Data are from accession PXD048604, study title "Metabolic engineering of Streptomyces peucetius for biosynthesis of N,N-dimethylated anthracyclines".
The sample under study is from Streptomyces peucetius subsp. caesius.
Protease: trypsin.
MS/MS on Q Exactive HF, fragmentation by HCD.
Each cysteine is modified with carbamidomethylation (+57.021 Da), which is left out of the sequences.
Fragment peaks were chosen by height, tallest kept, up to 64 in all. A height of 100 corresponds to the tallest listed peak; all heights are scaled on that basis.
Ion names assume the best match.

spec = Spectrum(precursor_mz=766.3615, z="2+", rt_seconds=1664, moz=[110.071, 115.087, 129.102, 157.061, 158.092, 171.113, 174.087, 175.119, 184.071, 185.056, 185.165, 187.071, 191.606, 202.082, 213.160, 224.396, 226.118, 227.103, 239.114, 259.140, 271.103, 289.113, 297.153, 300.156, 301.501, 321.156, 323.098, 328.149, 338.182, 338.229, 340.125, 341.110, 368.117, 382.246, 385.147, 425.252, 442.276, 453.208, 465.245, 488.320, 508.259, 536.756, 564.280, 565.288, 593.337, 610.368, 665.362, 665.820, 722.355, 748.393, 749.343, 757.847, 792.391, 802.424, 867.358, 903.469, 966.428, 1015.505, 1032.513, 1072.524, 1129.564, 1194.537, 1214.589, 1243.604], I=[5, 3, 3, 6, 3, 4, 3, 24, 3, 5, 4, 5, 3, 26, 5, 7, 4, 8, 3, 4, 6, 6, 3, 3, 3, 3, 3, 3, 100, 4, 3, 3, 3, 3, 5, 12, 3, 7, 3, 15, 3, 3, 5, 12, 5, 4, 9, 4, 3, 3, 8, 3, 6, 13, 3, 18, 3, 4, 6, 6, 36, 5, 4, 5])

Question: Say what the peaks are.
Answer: 175.119: y1 | 338.182: y2 | 453.208: y3 | 665.362: y5 | 802.424: y6 | 903.469: y7 | 1032.513: y8 | 1129.564: y9 | 565.288: y9²⁺ | 1243.604: y10 | 665.820: y11²⁺ | 202.082: b2 | 289.113: b3 | 867.358: b8 | 966.428: b9 | 1194.537: b11 | 158.092: y1-NH3 | 321.156: y2-NH3 | 184.071: b2-H2O | 185.056: b2-NH3 | 271.103: b3-H2O | 385.147: b4-H2O | 174.087: a2 | 757.847: p-NH3²⁺ | 185.165: internal VI-CO | 213.160: internal VI | 227.103: internal PE | 239.114: internal TH | 328.149: internal PET | 465.245: internal HVID | 564.280: internal PETHV | 110.071: immonium H

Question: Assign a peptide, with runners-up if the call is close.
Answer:
* SNSNPETHVIDYR (prob. 99%)

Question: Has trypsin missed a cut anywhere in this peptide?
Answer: None present.